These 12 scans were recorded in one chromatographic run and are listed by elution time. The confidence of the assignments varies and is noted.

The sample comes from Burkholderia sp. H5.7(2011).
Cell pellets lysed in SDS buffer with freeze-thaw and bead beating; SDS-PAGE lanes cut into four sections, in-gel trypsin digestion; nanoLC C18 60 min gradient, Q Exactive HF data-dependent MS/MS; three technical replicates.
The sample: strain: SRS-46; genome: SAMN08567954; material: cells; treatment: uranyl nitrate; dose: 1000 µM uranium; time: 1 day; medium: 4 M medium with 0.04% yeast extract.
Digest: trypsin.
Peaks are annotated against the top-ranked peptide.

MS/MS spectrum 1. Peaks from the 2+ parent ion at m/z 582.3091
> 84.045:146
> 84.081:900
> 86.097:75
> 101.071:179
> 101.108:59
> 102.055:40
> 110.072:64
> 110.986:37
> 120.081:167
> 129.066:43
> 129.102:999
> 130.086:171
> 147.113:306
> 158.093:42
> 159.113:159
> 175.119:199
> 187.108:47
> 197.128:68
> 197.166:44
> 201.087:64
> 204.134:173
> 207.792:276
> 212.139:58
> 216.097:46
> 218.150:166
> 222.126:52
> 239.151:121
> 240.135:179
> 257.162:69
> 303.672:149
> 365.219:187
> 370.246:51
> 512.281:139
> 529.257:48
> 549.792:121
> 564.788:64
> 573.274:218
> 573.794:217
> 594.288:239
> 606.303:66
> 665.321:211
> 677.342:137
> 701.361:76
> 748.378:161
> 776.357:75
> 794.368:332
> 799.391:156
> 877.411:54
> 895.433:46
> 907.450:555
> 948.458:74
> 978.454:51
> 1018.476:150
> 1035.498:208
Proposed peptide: none found

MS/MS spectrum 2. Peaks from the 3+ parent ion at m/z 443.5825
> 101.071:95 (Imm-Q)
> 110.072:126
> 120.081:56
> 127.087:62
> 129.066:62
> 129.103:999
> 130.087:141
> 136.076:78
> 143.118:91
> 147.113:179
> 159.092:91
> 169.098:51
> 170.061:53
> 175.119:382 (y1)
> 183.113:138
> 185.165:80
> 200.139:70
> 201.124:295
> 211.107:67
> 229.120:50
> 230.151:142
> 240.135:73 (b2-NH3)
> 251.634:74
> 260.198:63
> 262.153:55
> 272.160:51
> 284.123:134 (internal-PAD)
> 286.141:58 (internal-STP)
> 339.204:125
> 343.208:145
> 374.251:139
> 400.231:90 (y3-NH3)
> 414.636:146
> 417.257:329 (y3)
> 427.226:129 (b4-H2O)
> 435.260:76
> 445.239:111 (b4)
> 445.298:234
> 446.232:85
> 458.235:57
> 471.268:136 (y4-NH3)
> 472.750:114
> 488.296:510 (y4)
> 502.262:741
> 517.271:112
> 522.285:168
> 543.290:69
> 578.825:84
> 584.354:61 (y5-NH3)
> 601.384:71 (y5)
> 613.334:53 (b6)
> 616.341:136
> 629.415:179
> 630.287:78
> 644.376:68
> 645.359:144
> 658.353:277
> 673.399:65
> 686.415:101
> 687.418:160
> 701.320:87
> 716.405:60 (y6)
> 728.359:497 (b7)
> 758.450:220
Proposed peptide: KQSTPADIAAK[Carbamyl]R
Posterior probability: 90%
Theoretical neutral mass: 1327.7208 Da
Intensity explained: 29%
Bond coverage: 6 of 11

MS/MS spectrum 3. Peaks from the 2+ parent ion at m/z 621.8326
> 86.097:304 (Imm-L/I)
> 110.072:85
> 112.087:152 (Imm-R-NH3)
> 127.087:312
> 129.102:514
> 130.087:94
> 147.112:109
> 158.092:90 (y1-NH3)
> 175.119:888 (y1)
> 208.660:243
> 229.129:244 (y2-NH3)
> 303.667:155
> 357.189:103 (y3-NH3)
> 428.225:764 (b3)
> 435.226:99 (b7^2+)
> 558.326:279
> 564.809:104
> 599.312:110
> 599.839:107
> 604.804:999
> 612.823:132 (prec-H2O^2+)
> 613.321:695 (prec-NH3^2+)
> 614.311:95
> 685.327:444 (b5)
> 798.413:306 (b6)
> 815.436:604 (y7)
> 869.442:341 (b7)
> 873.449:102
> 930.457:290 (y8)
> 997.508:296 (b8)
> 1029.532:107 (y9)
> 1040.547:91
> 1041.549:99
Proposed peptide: [Carbamidomethyl]-RVDQELAQAR
Posterior probability: 85%
Theoretical neutral mass: 1241.6476 Da
Intensity explained: 63%
Bond coverage: 8 of 9

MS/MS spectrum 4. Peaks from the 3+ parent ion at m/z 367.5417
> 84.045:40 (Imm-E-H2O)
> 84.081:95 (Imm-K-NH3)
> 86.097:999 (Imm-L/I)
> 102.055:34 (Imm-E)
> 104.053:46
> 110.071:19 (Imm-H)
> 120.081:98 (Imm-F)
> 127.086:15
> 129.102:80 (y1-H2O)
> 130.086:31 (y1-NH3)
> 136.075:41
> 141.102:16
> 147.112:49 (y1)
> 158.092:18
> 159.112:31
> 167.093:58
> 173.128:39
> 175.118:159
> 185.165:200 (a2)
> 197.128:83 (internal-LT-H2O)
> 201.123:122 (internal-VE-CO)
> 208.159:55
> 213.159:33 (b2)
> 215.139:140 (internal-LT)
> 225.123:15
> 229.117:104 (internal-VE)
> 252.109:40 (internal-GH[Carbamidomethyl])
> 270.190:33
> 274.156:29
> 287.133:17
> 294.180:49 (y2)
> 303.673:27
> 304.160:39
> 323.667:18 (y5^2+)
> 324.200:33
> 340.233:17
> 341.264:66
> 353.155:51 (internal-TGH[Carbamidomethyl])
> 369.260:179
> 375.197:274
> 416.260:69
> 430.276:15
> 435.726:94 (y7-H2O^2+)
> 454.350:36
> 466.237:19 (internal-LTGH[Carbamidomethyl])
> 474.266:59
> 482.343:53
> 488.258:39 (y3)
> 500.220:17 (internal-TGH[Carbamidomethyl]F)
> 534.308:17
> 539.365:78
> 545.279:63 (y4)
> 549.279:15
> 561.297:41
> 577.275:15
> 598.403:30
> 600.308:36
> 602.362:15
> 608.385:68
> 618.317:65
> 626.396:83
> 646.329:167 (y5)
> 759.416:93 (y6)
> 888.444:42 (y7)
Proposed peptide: IVELTGH[Carbamidomethyl]FK
Posterior probability: 90%
Theoretical neutral mass: 1099.6026 Da
Intensity explained: 60%
Bond coverage: 7 of 8

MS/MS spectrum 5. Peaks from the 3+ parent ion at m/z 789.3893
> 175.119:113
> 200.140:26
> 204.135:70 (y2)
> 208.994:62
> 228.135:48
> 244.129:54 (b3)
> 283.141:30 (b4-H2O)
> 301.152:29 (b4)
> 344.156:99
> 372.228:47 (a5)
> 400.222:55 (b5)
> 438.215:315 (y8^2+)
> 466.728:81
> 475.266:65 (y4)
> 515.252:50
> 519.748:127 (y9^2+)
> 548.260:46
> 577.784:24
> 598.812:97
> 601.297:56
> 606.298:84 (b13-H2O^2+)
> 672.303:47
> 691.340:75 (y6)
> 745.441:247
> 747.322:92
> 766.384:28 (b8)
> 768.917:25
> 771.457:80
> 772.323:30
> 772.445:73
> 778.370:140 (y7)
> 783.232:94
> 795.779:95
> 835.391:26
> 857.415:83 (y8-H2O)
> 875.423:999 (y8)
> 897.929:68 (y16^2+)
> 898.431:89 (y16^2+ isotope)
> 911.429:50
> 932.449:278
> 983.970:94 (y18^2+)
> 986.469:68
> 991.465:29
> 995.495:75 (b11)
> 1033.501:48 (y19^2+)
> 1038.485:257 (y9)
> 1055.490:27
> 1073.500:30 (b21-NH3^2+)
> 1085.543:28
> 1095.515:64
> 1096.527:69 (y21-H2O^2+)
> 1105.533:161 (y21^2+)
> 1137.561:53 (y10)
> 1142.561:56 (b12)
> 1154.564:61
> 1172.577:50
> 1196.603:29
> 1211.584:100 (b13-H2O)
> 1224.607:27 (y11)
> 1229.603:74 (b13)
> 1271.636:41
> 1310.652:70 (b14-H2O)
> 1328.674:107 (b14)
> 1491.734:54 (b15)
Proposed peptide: GVSGVTAH[Carbamidomethyl]TGAFSVYPSTDRDGK
Posterior probability: 90%
Theoretical neutral mass: 2365.1299 Da
Intensity explained: 62%
Bond coverage: 15 of 22

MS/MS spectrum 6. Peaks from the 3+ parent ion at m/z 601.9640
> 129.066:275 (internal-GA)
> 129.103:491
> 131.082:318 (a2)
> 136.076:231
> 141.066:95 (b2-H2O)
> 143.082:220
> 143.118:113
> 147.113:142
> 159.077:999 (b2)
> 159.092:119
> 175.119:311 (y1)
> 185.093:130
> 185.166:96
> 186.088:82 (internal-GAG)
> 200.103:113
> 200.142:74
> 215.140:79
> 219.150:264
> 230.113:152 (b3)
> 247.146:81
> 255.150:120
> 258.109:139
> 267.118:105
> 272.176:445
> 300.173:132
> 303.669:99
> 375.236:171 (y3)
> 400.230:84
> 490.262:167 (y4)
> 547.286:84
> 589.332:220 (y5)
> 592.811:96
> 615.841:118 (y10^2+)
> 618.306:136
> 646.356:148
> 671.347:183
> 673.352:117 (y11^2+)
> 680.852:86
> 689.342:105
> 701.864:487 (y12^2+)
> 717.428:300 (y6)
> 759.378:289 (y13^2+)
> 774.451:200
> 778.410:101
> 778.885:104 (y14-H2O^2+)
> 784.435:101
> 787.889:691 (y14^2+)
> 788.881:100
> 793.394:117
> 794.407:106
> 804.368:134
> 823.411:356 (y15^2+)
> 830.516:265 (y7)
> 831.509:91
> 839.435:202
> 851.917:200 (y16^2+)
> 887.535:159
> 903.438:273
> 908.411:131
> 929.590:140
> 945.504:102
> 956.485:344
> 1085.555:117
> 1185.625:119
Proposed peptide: TGAGDGDDE[Carbamidomethyl]VIKVDLSR
Posterior probability: 35%
Other contenders: TGAGDGDD[Carbamidomethyl]EVIKVDLSR (confidence 30%)

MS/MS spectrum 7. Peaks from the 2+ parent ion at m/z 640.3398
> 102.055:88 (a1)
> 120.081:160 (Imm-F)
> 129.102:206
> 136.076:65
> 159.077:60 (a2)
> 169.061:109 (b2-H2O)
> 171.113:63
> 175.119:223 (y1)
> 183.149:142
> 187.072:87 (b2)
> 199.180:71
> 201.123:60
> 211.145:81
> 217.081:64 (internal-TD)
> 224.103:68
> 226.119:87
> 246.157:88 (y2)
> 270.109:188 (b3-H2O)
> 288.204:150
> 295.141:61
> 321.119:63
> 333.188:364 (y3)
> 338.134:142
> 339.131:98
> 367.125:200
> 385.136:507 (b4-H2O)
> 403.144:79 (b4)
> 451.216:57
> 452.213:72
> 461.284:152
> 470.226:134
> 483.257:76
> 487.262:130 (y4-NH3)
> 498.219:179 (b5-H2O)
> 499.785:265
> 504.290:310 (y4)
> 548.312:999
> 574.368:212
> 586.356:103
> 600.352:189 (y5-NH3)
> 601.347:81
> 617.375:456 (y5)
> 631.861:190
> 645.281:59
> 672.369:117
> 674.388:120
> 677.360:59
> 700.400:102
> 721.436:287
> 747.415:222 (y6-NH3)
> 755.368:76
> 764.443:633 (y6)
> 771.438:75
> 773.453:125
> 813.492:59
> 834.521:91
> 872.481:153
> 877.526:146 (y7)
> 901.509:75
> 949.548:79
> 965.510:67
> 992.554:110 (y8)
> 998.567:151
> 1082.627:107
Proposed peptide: EGTDLFLK[Carbamyl]SAR
Posterior probability: 90%
Theoretical neutral mass: 1278.6568 Da
Intensity explained: 44%
Bond coverage: 9 of 10

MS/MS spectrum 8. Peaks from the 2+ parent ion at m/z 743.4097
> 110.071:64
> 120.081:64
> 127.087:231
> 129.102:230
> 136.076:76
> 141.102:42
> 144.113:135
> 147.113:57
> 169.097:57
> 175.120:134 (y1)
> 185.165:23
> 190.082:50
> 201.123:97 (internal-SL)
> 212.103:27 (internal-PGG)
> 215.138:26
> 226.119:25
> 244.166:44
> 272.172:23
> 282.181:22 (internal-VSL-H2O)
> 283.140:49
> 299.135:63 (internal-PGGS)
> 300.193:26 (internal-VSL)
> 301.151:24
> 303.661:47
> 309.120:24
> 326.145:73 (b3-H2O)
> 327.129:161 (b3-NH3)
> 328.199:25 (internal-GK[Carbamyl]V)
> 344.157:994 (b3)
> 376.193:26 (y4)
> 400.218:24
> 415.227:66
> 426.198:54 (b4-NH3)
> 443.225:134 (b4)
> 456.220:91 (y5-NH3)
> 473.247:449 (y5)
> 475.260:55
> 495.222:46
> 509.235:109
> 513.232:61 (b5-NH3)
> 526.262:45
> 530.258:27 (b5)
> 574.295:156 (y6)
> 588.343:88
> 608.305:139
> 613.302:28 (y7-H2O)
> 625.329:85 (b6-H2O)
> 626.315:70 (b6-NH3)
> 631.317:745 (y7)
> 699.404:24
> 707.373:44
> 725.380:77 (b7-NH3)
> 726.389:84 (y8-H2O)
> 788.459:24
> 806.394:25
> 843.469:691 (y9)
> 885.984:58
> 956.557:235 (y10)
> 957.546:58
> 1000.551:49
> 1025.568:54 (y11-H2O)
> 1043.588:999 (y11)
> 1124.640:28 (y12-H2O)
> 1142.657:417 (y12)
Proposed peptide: DGK[Carbamyl]VSLVIGTPGGSR
Posterior probability: 85%
Theoretical neutral mass: 1484.7947 Da
Intensity explained: 74%
Bond coverage: 9 of 14

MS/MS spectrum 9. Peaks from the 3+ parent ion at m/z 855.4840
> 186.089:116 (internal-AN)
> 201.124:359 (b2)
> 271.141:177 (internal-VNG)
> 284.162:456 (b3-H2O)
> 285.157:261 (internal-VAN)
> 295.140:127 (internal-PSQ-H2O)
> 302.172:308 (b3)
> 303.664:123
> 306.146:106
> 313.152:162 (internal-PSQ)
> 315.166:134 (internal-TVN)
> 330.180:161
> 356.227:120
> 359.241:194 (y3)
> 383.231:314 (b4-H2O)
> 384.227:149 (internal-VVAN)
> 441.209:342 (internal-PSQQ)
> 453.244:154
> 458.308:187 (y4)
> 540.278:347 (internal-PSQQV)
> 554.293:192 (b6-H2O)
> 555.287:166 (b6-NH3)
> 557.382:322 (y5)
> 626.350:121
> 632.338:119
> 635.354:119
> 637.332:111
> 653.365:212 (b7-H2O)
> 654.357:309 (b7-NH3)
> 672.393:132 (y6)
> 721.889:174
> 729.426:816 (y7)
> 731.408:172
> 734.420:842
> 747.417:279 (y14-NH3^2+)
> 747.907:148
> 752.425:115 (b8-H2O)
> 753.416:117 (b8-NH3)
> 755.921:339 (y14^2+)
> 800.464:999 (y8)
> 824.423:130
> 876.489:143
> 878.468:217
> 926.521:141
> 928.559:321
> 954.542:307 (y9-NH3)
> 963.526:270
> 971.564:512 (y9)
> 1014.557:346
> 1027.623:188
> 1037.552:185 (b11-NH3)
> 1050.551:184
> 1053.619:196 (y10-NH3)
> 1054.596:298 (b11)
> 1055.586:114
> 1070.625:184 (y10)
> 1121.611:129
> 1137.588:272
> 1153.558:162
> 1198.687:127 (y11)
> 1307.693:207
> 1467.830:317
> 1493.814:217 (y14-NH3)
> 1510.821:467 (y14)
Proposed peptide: SITVNGVVANVPSQQVK[Carbamyl]AGDVVAIR
Posterior probability: 90%
Theoretical neutral mass: 2563.4082 Da
Intensity explained: 64%
Bond coverage: 12 of 24

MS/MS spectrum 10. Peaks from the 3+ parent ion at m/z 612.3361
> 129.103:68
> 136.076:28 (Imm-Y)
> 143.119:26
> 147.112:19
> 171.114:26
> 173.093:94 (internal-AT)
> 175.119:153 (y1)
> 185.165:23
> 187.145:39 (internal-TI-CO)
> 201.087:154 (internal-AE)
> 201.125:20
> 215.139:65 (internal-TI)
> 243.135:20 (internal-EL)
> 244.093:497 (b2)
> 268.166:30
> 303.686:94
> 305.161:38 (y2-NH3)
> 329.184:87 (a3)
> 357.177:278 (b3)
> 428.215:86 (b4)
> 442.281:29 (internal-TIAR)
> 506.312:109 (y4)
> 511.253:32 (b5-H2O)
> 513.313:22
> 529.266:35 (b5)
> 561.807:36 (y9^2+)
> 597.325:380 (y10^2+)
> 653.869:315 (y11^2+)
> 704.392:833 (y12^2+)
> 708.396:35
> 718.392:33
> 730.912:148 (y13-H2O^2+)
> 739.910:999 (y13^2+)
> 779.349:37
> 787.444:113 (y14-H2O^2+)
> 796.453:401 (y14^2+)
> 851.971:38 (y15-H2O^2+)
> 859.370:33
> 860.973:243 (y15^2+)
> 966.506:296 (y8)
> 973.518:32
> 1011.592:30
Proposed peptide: [Carbamyl]-AELATIARPYAEALFR
Posterior probability: 85%
Theoretical neutral mass: 1833.9737 Da
Intensity explained: 91%
Bond coverage: 10 of 15

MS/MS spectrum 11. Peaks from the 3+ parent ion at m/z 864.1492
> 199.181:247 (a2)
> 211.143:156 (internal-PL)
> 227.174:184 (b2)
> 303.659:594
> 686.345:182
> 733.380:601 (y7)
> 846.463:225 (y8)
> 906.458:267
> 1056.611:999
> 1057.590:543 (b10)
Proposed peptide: LLVDAFKGVNVEFTPLLSESAIAR via the M+1 peak
Posterior probability: 60%

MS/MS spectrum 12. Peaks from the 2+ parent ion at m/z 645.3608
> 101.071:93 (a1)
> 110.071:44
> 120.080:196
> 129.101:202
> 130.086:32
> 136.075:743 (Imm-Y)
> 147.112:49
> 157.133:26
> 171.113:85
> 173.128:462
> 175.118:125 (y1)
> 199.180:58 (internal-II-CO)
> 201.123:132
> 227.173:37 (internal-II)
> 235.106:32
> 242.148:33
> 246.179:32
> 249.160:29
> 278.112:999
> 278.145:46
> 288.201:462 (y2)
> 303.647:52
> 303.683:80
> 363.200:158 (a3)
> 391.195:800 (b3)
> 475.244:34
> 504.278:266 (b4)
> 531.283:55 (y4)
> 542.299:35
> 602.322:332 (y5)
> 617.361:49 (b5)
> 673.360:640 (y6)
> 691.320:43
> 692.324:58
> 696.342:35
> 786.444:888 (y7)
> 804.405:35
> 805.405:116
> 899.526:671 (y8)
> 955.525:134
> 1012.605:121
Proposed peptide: [Carbamidomethyl]-AYVIIAAQDIR
Posterior probability: 65%